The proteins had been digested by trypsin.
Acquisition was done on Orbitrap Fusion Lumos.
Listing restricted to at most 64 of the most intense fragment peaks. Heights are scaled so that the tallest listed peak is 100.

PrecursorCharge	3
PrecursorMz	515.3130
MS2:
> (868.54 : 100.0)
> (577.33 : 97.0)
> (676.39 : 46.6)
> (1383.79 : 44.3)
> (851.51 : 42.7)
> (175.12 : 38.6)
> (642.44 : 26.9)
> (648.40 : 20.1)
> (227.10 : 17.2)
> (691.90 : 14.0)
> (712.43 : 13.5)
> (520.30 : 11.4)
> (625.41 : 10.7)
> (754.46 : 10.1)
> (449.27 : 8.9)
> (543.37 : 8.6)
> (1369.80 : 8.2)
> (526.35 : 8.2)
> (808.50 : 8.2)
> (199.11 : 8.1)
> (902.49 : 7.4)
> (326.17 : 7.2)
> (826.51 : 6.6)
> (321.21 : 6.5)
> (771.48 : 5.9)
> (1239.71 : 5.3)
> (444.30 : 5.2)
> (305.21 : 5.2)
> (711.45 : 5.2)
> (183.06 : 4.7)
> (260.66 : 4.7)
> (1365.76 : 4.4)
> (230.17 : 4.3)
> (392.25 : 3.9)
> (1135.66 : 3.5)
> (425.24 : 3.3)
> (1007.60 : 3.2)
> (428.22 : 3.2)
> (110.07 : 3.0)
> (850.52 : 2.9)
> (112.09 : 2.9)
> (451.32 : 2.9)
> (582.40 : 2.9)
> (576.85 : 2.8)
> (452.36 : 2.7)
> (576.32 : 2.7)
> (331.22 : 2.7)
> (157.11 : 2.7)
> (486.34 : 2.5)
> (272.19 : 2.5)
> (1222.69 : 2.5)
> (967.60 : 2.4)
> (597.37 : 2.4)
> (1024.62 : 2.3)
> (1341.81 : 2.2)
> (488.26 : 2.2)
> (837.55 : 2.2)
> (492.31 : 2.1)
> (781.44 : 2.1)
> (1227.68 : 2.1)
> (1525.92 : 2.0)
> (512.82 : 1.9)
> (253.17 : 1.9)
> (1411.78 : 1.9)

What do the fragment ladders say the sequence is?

Charge 3+ and m/z 515.3130 put the neutral mass of the precursor at 1542.917 Da.

Series: y; read from: C-terminus; start: water plus a proton (19.018):
y1 175.12: +156.10 = R
y2 331.22: +156.10 = R
y3 444.30: +113.08 = L/I
y4 543.37: +99.07 = V
y5 642.44: +99.07 = V
y6 771.48: +129.04 = E
y7 868.54: +97.06 = P
y8 967.60: +99.06 = V
y9 1024.62: +57.02 = G
How far from the last y ion to MH+? 519.30 = maybe N + T, or Q + S, after taking off the terminal +304.21; order not shown

b series, read from the N-terminus, starting from a proton (1.007):
b1 392.25: +391.24 = S with the terminal +304.21
b2 449.27: +57.02 = G
b3 520.30: +71.03 = A
b4 577.33: +57.03 = G
b5 676.39: +99.06 = V
b7 902.49: +226.10 = maybe E + P; order not shown

The peptide assignment is (tmtpro)-SGAGVPEVVLRR, for which the calculated mass is 1542.917 Da. The ladders do not distinguish L from I.

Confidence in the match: 99%
Matched peaks: 112.09 = immonium R-NH3 | 157.11 = y_1-H2O | 175.12 = y_1 | 199.11 = internal-PE-CO | 227.10 = internal-PE | 272.19 = y_4^2 | 305.21 = intact tag | 326.17 = internal-VPE | 331.22 = y_2 | 392.25 = b_1 | 425.24 = internal-VPEV | 444.30 = y_3 | 449.27 = b_2 | 492.31 = a_3 | 512.82 = y_9^2 | 520.30 = b_3 | 526.35 = y_4-NH3 | 543.37 = y_4 | 576.85 = y_11^2 | 577.33 = b_4 | 625.41 = y_5-NH3 | 642.44 = y_5 | 648.40 = a_5 | 676.39 = b_5 | 754.46 = y_6-NH3 | 771.48 = y_6 | 850.52 = y_7-H2O | 851.51 = y_7-NH3 | 868.54 = y_7 | 902.49 = b_7 | 967.60 = y_8 | 1007.60 = y_9-NH3 | 1024.62 = y_9 | 1135.66 = y_11-NH3